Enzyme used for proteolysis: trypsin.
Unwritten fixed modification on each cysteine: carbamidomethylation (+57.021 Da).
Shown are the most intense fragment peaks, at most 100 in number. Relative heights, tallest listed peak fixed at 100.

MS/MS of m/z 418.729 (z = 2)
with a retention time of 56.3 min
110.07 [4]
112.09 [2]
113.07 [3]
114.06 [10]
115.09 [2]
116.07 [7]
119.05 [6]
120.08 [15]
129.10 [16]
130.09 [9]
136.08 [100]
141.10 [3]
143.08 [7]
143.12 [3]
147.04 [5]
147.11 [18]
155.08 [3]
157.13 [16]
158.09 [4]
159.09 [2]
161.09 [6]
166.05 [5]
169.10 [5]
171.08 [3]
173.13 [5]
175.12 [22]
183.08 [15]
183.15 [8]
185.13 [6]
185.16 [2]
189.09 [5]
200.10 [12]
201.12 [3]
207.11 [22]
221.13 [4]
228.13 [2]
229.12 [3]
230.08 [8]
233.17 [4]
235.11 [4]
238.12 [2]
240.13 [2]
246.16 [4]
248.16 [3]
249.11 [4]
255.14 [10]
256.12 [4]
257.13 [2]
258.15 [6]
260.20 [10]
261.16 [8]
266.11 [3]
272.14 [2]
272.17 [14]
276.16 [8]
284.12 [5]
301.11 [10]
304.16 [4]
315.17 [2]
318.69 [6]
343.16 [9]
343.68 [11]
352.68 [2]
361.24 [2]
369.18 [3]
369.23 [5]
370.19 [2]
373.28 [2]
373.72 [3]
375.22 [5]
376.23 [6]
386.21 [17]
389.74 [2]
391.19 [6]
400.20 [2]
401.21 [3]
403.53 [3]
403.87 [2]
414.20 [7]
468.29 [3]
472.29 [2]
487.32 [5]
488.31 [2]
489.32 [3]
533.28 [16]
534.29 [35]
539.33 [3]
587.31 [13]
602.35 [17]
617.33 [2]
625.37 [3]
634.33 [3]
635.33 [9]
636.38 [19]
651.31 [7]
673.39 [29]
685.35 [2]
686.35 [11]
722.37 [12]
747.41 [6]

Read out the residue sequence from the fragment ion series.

The 2+ precursor at m/z 418.729 corresponds to a neutral mass of 835.443 Da.

y ladder (C-terminus first), start = water + proton (19.018):
y1 147.11: +128.09 = K
y2 260.20: +113.09 = L/I
y3 373.28: +113.08 = L/I
y4 487.32: +114.04 = N
y5 602.35: +115.03 = D
y6 673.39: +71.04 = A
Going from the last y ion to the whole peptide (MH+): 163.06 = Y

This spectrum was matched to YADNILK, which has a computed mass of 835.444 Da. The mass differences alone cannot distinguish L from I.

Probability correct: 99%
Peak identities: 129.10 = y1-H2O, 130.09 = y1-NH3, 136.08 = Y immonium, 147.11 = y1, 207.11 = a2, 235.11 = b2, 260.20 = y2, 301.11 = internal ADN, 343.16 = internal DNI, 373.28 = y3, 414.20 = internal ADNI, 487.32 = y4, 602.35 = y5, 673.39 = y6